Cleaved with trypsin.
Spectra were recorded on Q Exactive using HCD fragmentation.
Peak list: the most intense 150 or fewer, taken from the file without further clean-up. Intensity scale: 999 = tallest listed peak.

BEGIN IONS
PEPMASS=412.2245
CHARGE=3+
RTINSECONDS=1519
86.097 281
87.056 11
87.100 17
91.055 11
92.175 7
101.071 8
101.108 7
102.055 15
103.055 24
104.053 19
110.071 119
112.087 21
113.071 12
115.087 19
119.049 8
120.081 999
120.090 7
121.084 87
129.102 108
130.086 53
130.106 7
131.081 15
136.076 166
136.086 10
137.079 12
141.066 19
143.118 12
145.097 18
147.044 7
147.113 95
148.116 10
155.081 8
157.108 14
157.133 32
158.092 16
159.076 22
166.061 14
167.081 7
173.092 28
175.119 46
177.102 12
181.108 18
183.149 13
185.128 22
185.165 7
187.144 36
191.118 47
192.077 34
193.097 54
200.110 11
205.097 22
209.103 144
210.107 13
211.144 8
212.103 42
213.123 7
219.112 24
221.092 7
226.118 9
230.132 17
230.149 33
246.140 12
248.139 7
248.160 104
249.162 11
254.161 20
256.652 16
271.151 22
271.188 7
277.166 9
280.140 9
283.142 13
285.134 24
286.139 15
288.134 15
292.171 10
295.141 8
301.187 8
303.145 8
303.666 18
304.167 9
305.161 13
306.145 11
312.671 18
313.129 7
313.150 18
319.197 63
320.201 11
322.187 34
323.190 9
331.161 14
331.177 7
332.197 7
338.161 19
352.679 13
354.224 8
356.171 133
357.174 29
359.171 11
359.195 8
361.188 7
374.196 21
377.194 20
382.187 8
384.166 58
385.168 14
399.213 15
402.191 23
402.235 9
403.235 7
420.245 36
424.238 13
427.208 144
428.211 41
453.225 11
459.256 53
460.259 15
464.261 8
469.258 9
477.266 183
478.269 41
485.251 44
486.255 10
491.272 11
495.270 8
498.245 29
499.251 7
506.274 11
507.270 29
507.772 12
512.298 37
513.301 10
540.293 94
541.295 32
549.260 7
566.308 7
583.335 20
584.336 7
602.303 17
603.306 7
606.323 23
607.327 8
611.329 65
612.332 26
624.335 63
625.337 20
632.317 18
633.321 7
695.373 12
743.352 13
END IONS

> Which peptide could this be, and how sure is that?
AHFALAFGTATK
Assignment confidence: confident
Alternatives: none

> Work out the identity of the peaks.
86.097 is L/I immonium | 87.100 is L/I immonium M+1 | 101.108 is K immonium | 110.071 is H immonium | 120.081 is F immonium | 121.084 is F immonium M+1 | 129.102 is y1-H2O+ | 130.086 is y1-NH3+ | 130.106 is y1-H2O+ M+1 | 131.081 is internal GT-CO | 141.066 is internal GT-H2O | 145.097 is internal TA-CO | 147.113 is y1+ | 148.116 is y1+ M+1 | 155.081 is internal TA-H2O | 157.133 is internal AL-CO | 159.076 is internal GT | 173.092 is internal TA | 177.102 is internal FG-CO | 181.108 is a2+ | 185.128 is internal AL | 191.118 is internal FA-CO | 205.097 is internal FG | 209.103 is b2+ | 210.107 is b2+ M+1 | 219.112 is internal FA | 230.132 is y5-H2O++ | 230.149 is y2-H2O+ | 248.160 is y2+ | 249.162 is y2+ M+1 | 285.134 is internal HF | 288.134 is internal FGT-H2O | 301.187 is y3-H2O+ | 303.666 is y6-H2O++ | 304.167 is y6-H2O++ M+1 | 306.145 is internal FGT | 312.671 is y6++ | 319.197 is y3+ | 320.201 is y3+ M+1 | 331.161 is internal GTAT | 332.197 is internal FAL | 338.161 is b3-H2O+ | 356.171 is b3+ | 357.174 is b3+ M+1 | 399.213 is a4+ | 402.235 is y4-H2O+ | 403.235 is internal FALA | 420.245 is y4+ | 427.208 is b4+ | 428.211 is b4+ M+1 | 459.256 is y5-H2O+ | 460.259 is y5-H2O+ M+1 | 469.258 is internal HFAL | 477.266 is y5+ | 478.269 is y5+ M+1 | 485.251 is b10-H2O++ | 512.298 is a5+ | 513.301 is a5+ M+1 | 540.293 is b5+ | 541.295 is b5+ M+1 | 583.335 is a6+ | 584.336 is a6+ M+1 | 606.323 is y6-H2O+ | 607.327 is y6-H2O+ M+1 | 611.329 is b6+ | 612.332 is b6+ M+1 | 624.335 is y6+ | 625.337 is y6+ M+1 | 695.373 is y7+